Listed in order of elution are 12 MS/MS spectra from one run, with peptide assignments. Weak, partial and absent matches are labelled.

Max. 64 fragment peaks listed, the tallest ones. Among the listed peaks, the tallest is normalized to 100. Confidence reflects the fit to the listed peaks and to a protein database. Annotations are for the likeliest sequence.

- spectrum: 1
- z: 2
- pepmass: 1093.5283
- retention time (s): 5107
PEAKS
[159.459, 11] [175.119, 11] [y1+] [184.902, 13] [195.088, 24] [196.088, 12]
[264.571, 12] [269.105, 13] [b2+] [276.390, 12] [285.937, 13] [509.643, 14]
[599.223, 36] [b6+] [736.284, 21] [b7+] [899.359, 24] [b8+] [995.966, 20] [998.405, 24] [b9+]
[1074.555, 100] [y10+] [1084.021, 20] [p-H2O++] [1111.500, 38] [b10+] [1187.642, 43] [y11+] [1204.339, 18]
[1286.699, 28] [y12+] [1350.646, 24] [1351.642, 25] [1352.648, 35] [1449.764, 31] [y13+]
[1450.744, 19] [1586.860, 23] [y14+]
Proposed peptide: HMGASDHYVLPGMTLSLAER with an M+1 precursor [0.90]
Modified residues: none; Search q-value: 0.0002

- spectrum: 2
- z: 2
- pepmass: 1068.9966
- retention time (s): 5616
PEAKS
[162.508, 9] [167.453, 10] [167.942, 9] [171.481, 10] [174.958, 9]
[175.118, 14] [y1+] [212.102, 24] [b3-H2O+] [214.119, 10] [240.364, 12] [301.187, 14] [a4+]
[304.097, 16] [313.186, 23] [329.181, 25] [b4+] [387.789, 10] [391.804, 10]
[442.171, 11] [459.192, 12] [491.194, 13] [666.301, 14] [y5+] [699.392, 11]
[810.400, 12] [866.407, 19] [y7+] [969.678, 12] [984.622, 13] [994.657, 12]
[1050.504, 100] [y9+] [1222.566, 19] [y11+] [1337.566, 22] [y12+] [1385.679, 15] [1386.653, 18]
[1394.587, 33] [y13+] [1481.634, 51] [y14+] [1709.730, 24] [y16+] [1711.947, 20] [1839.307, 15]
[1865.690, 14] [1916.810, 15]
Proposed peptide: GTAVVDLSGN[Deamidated]GDPSSIC[Carbamidomethyl]TVMR [0.98]
Modified residues: deamidation on N10 and carbamidomethylation on C17; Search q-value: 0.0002

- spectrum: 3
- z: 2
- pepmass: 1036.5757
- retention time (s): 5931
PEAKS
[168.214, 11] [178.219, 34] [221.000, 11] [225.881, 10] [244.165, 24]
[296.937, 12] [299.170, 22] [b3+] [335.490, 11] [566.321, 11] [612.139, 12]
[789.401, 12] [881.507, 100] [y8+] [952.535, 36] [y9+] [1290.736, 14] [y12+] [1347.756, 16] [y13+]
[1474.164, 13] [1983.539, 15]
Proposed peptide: ALNIQANGPQIAPPNAILEK [0.90]
Modified residues: none; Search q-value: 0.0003; Cleavage: one end was not made by the enzyme

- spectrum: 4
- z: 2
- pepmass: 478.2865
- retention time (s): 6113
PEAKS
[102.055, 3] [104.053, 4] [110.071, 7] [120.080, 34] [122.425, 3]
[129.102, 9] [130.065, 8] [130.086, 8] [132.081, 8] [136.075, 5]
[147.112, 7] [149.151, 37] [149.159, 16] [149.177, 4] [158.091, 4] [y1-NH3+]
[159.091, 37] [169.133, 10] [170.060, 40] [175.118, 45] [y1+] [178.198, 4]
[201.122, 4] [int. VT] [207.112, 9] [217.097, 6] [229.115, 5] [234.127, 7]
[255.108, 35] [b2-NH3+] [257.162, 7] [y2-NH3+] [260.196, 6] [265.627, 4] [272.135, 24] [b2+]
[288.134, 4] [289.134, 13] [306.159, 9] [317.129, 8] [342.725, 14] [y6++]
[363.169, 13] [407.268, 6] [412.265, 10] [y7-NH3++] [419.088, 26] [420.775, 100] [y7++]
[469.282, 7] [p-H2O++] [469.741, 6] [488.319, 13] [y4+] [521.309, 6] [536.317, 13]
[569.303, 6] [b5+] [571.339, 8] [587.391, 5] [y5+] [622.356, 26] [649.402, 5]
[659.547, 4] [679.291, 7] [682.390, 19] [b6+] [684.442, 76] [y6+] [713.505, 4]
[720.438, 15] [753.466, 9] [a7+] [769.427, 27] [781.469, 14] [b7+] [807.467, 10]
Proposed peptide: DRPVTLVR [0.99]
Modified residues: none; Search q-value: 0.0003; Cleavage: one end was not made by the enzyme

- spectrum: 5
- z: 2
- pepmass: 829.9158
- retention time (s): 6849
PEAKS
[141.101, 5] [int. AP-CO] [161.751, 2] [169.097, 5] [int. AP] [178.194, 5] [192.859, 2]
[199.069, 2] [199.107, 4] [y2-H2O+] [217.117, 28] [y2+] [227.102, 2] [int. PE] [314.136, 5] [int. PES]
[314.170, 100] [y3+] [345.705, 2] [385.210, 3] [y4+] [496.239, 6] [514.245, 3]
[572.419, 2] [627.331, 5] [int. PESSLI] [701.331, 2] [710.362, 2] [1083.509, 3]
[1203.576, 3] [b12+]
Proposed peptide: GAAPESSLITFEAAPPT [0.90]
Modified residues: none; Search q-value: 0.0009; Cleavage: one end was not made by the enzyme

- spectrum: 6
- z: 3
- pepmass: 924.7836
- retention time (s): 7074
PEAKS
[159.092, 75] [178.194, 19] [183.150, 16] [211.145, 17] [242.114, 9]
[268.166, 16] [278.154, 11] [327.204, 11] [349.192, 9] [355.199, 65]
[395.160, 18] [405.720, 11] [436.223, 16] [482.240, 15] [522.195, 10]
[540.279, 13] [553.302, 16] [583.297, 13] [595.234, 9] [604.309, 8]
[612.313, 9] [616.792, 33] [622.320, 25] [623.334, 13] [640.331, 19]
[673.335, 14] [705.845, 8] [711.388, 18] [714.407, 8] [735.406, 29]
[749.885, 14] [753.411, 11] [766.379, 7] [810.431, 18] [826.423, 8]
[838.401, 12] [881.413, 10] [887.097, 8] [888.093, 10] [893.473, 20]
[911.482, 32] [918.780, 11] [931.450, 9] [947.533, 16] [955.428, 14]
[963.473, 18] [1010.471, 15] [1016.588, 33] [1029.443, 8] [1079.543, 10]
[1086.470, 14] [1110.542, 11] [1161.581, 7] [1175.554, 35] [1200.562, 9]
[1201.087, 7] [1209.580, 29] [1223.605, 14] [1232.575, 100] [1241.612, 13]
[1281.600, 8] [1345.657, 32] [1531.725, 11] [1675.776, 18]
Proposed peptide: none found

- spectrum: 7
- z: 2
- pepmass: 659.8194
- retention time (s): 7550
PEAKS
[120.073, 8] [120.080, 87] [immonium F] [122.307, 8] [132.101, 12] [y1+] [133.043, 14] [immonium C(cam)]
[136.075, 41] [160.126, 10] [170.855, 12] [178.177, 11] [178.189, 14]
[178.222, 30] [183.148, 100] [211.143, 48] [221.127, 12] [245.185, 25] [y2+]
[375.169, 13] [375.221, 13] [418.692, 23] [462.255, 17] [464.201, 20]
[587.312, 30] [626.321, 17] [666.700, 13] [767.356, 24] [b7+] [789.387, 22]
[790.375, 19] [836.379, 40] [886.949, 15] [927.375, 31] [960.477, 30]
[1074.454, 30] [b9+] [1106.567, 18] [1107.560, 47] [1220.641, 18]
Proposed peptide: VPEDPTQC[Carbamidomethyl]FLL [0.85]
Modified residues: carbamidomethylation on C8; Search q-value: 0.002; Cleavage: one end was not made by the enzyme

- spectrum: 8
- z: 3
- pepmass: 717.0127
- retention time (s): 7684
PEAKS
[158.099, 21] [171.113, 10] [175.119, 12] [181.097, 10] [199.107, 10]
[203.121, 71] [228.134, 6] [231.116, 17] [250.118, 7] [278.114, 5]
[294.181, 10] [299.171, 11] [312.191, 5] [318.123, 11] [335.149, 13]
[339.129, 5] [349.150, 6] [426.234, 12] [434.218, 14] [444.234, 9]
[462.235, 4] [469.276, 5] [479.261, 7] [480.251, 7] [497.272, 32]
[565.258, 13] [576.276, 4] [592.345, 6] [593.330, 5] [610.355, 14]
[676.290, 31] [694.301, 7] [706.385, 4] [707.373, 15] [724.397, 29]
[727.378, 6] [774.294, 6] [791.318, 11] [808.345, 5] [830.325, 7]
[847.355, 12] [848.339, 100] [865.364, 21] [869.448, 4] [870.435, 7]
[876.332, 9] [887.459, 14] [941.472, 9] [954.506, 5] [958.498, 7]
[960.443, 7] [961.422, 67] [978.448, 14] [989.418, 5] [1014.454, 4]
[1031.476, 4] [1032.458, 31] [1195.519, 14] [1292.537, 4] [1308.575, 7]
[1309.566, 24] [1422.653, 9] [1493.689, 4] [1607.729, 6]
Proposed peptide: none found

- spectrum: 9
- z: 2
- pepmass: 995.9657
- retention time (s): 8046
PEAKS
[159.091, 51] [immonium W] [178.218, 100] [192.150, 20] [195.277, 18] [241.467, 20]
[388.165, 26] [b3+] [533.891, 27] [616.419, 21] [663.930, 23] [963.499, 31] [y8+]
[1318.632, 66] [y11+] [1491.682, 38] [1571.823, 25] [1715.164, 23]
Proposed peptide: SNWLGDPEEPLTGFSWR [0.60]

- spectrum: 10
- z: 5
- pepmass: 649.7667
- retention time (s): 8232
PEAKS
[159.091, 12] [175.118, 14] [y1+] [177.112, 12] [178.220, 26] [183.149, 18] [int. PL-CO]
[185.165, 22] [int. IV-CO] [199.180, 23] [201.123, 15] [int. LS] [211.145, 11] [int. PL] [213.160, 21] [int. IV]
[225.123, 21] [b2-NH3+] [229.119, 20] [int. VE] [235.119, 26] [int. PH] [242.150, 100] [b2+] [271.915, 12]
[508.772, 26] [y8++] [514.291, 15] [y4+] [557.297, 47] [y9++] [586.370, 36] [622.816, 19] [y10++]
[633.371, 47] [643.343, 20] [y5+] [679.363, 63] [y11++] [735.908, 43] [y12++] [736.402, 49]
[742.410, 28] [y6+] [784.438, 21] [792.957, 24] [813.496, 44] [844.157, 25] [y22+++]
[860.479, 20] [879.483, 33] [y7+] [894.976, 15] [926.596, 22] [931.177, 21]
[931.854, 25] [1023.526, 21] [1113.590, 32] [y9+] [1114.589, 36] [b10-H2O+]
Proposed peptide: LQIVEMPLAHKLSSLIILMPHHVEPLER with an M+1 precursor [0.90]
Modified residues: none; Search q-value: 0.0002

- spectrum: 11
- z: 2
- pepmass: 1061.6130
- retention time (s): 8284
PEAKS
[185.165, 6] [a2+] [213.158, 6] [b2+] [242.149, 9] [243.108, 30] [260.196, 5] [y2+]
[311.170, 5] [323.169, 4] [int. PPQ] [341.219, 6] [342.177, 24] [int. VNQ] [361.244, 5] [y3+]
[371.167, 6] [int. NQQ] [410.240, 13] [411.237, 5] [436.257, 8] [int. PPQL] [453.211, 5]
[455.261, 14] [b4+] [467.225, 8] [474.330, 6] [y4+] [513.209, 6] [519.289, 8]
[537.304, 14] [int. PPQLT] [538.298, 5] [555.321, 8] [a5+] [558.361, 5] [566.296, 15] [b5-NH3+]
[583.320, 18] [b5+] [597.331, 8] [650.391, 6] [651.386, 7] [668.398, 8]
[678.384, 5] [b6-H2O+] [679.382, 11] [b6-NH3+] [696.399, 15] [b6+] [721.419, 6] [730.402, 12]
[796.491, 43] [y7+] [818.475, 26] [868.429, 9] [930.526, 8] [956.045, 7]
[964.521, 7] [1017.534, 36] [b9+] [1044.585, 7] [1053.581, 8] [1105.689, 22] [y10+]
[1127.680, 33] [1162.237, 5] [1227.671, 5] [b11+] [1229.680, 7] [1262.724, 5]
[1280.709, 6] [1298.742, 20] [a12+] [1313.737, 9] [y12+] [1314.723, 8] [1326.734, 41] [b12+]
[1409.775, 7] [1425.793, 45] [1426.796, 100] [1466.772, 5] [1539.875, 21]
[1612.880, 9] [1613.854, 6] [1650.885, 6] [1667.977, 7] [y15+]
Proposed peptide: LVNQQLLADPLVPPQLTIK plus a sodium ion in place of a proton (+21.982 Da), site not determined [0.90]

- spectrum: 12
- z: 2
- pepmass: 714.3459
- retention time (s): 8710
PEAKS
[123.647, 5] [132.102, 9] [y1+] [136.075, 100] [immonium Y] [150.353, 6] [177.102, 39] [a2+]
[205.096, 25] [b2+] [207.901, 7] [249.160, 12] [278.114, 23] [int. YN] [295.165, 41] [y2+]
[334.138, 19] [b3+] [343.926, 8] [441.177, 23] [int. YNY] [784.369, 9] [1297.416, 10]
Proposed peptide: GFEFVYNYLYL [0.80]

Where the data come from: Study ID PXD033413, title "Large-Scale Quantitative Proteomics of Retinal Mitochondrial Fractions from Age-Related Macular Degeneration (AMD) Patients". Origin (species): Homo sapiens. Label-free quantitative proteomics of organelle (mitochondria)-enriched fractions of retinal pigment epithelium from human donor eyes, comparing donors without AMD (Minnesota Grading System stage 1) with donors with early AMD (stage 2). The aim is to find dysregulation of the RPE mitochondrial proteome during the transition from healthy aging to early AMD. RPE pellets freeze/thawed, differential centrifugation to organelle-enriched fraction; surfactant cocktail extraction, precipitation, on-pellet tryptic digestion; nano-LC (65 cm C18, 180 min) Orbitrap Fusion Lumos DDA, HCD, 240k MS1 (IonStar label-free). Conditions of this sample: material: retinal pigment epithelium, organelle-enriched fraction; clinical group: no AMD (Minnesota Grading System stage 1). Cleaved with trypsin. Measured on Orbitrap Fusion Lumos.